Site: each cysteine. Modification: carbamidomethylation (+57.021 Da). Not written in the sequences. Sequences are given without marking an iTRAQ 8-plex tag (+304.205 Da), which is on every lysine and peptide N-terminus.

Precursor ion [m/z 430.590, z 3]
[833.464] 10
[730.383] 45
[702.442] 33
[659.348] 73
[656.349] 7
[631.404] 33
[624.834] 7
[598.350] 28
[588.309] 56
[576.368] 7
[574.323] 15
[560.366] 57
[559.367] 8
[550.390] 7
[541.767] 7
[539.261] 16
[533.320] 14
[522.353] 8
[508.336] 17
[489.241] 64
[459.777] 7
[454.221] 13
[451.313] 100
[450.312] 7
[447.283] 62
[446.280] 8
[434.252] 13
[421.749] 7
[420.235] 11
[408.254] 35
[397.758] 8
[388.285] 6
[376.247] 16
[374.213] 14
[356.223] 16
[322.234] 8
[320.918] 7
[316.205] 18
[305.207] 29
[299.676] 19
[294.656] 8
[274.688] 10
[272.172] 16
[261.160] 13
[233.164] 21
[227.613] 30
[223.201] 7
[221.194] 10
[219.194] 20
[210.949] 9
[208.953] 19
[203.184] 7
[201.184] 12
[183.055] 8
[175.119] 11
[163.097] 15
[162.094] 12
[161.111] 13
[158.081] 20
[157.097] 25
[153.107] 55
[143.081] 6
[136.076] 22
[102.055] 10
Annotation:
ion	m/z
y1	175.119
y3	374.213
y4	489.241
y5	588.309
y5++	294.656
y6	659.348
y7	730.383
b1	376.247
b2	447.283
b3	560.366
b4	631.404
b5	702.442
Call: AALAAVDQAR 99%
Modified residues: only the fixed ones; Bond coverage: 8 of 9; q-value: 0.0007; Protein match: Exocyst complex subunit EXOC6/Sec15 C-terminal domain-containing protein (PHATRDRAFT_42858, B7FPT6); Location: 185-194; Observed mass: 1288.748 Da

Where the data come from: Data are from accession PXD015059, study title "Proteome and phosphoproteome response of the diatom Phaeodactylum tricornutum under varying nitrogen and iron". Sample from Phaeodactylum tricornutum. Experimental condition: material: cells. The proteins had been digested by trypsin. Note that the instrument was LTQ Orbitrap Velos.